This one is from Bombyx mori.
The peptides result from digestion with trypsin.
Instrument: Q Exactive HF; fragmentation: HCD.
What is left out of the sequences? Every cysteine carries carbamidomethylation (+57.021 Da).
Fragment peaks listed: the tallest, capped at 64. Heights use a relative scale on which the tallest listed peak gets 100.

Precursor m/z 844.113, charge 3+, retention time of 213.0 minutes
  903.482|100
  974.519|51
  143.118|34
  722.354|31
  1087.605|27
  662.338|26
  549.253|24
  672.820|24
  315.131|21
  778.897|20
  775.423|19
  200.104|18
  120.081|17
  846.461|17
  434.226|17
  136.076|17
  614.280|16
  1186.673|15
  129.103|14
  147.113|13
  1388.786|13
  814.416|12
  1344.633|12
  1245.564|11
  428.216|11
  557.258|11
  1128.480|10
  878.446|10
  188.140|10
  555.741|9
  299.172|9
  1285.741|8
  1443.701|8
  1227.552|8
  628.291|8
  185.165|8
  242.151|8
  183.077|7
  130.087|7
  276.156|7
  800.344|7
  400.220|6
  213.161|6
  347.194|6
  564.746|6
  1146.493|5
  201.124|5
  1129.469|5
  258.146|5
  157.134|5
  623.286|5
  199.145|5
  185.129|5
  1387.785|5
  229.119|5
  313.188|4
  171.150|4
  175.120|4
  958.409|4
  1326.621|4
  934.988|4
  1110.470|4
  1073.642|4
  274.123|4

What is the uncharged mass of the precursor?
It is 2529.317 Da, since (m/z − 1.00728) × 3 gives that value.

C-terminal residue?
Lysine [K].

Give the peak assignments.
y1: 147.113
y2: 276.156
y3: 347.194
y4: 434.226
y5: 549.253
y6: 662.338
y7: 775.423
y8: 846.461
y9: 903.482
y10: 974.519
y11: 1087.605
y12: 1186.673
y13: 1285.741
b2: 200.104
b3: 315.131
b4: 428.216
b5: 557.258
b6: 628.291
b8: 800.344
b10: 958.409
b12: 1146.493
b13: 1245.564
b14: 1344.633
b15: 1443.701
y1-18: 129.103
y1-17: 130.087
y2-18: 258.146
b2-17: 183.077
b12-18: 1128.480
b12-17: 1129.469
b13-18: 1227.552
b14-18: 1326.621
a4: 400.220
internal IA-28: 157.134
internal VV-28: 171.150
internal IA: 185.129
internal VI-28: 185.165
internal VV: 199.145
internal DI-28: 201.124
internal VI: 213.161
internal DI: 229.119
internal IAG: 242.151
internal IAGA: 313.188

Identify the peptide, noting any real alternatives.
AQDIEAGDGTTSVVVIAGALLDSAEK (firm, 99%)

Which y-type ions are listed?
y1, y2, y3, y4, y5, y6, y7, y8, y9, y10, y11, y12 and y13.

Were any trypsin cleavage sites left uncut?
None were missed.

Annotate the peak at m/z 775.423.
The signal at m/z 775.423 corresponds to y7, namely the last 7 residues (LLDSAEK), charge 1+.

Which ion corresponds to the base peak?
m/z 903.482 is identified as y9, representing the last 9 residues (GALLDSAEK), charge 1+.